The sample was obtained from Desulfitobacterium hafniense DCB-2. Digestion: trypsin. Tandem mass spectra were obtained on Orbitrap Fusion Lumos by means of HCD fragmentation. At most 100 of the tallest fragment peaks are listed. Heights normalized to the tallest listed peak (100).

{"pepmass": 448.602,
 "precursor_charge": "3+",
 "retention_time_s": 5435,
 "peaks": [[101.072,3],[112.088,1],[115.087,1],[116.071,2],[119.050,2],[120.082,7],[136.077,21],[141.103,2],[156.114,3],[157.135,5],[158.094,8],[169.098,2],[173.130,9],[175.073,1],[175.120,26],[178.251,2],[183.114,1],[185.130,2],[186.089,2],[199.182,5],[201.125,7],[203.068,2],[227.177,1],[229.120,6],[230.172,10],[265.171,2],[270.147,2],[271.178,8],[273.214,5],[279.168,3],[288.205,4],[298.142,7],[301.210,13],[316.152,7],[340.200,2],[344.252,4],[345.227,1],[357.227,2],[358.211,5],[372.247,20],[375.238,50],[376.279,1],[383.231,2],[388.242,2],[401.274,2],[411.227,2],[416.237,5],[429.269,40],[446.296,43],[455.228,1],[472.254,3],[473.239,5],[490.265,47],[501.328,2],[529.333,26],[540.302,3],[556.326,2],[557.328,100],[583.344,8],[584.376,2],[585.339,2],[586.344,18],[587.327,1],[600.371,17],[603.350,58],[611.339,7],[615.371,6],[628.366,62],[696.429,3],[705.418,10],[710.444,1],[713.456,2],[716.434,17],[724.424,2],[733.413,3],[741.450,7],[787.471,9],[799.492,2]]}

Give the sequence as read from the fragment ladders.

Precursor m/z 448.602 at 3+ works out to 1342.784 Da neutral mass.

Stepping through the y ions from the C-terminus, beginning from water plus a proton (19.018):
y1 175.120: +156.102 = R
y2 288.205: +113.085 = L/I
y3 375.238: +87.033 = S
y4 490.265: +115.027 = D
y5 603.350: +113.085 = L/I
y6 716.434: +113.084 = L/I
y7 787.471: +71.037 = A
MH+ minus the last y ion: 556.32 = a gap (residues unknown)

b series, read from the N-terminus, beginning at a proton (1.007):
b1 301.210: +300.203 = A with the terminal +229.16
b2 372.247: +71.037 = A
b3 429.269: +57.022 = G
b4 557.328: +128.059 = Q
b5 628.366: +71.038 = A
b6 741.450: +113.084 = L/I

The assignment is [TMT6plex]-AAGQALLDSLR, and calculation gives its mass as 1342.777 Da. Caveat: nothing in these steps tells L from I.

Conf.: near certain, 99%
Annotation: 101.072 (imm. Q) | 112.088 (imm. R-NH3) | 157.135 (int AL-CO) | 158.094 (y1-NH3) | 173.130 (int SL-CO) | 175.073 (int DS-CO) | 175.120 (y1) | 183.114 (int SL-H2O) | 185.130 (int AL) | 186.089 (int GQ) | 199.182 (int LL-CO) | 201.125 (int SL) | 203.068 (int DS) | 227.177 (int LL) | 229.120 (int LD) | 230.172 (whole tag) | 271.178 (y2-NH3) | 273.214 (a1) | 288.205 (y2) | 298.142 (int LDS-H2O) | 301.210 (b1) | 316.152 (int LDS) | 344.252 (a2) | 357.227 (y3-H2O) | 358.211 (y3-NH3) | 372.247 (b2) | 375.238 (y3) | 401.274 (a3) | 429.269 (b3) | 472.254 (y4-H2O) | 473.239 (y4-NH3) | 490.265 (y4) | 529.333 (a4) | 540.302 (b4-NH3) | 557.328 (b4) | 585.339 (y5-H2O) | 600.371 (a5) | 603.350 (y5) | 611.339 (b5-NH3) | 628.366 (b5) | 713.456 (a6) | 716.434 (y6) | 724.424 (b6-NH3) | 741.450 (b6) | 787.471 (y7)